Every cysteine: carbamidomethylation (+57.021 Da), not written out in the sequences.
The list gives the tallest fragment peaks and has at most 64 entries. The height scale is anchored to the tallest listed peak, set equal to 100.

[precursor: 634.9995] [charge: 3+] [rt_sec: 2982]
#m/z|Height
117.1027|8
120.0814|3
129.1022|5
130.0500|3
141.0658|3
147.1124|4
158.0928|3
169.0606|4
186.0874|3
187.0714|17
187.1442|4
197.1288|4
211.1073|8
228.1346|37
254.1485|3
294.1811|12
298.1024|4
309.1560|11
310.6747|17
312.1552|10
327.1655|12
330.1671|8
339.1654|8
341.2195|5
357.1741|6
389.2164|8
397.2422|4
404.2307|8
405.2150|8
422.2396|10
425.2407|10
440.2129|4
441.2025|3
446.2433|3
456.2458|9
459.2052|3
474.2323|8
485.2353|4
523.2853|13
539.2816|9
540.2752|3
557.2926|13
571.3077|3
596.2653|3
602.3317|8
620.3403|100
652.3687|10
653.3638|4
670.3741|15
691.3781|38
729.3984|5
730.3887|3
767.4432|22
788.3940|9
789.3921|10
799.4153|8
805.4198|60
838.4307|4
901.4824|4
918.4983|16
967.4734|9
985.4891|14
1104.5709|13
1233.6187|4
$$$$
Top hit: VQLDTIQ[Deamidated]GELNAPTQFK [high]
Modifications: deamidation on Q7
Elemental formula: C84H135N21O29
Calculated mass: 1901.9735 Da
Mass error: +1.7 ppm
Intensity explained: 81%
Cleavages seen: 14 of 16
Protein: Nucleoporin p54 (NUP54, Q7Z3B4)
Species: Homo sapiens
Fragment matches: 120.0814 imm F; 129.1022 y1-H2O; 147.1124 y1; 158.0928 internal NA-CO; 186.0874 internal NA; 187.0714 internal Q[Deamidated]G; 211.1073 b2-NH3; 228.1346 b2; 294.1811 y2; 309.1560 internal PTQ-H2O; 310.6747 y5²⁺; 312.1552 internal LDT-H2O; 327.1655 internal PTQ; 330.1671 internal LDT; 341.2195 b3; 357.1741 internal QLD; 404.2307 y3-H2O; 405.2150 y3-NH3; 422.2396 y3; 456.2458 b4; 459.2052 internal DTIQ[Deamidated]; 474.2323 internal PTQF; 523.2853 y4; 539.2816 b5-H2O; 557.2926 b5; 602.3317 y5-H2O; 620.3403 y5; 652.3687 b6-H2O; 670.3741 b6; 691.3781 y6; 788.3940 y7-NH3; 799.4153 b7; 805.4198 y7; 838.4307 y15²⁺; 901.4824 y8-NH3; 918.4983 y8; 967.4734 b9-H2O; 985.4891 b9; 1104.5709 y10; 1233.6187 y11

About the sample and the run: Organism(s): Homo sapiens. Digestion: trypsin. Fragmented by HCD.